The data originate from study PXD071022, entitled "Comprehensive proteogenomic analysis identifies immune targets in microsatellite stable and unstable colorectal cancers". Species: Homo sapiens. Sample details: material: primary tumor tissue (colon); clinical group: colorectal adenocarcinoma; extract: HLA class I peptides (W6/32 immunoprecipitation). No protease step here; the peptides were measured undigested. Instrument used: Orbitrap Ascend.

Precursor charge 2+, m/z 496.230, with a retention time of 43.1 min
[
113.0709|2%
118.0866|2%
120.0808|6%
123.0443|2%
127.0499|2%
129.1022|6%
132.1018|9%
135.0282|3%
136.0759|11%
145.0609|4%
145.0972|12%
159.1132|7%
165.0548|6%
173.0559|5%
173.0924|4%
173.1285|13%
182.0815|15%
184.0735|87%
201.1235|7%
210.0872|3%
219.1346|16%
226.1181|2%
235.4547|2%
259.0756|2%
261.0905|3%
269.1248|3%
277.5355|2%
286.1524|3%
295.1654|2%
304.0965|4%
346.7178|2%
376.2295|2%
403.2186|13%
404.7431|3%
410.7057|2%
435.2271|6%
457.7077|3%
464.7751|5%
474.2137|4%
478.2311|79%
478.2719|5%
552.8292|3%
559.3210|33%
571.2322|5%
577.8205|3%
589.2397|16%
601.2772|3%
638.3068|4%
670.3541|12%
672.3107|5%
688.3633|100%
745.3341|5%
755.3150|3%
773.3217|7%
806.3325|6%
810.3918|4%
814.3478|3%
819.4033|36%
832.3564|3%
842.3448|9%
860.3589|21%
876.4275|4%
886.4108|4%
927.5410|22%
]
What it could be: {"DGMERPSSL": 0.99}
Mods: none
Calculated monoisotopic mass: 990.4440 Da
Intensity explained: 47%
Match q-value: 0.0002
Source protein: Regulation of nuclear pre-mRNA domain-containing protein 2 (RPRD2, Q5VT52)
Position in protein: 805-813
Species: Homo sapiens
Observed mass: 990.445 Da
Residues the ladder does not order: P6-S7
Marked peaks: 688.3633: y6, 819.4033: y7, 559.3210: y5, 860.3589: b8, 589.2397: b5, 219.1346: y2, 403.2186: y4, 670.3541: y6-H2O, 842.3448: b8-H2O, 132.1018: y1, 773.3217: b7, 201.1235: y2-H2O, 745.3341: a7, 571.2322: b5-H2O, 173.0559: b2, 474.2137: int(GMER), 304.0965: b3, 145.0609: a2, 876.4275: y8, 755.3150: b7-H2O, 261.0905: int(ME), 286.1524: int(ER)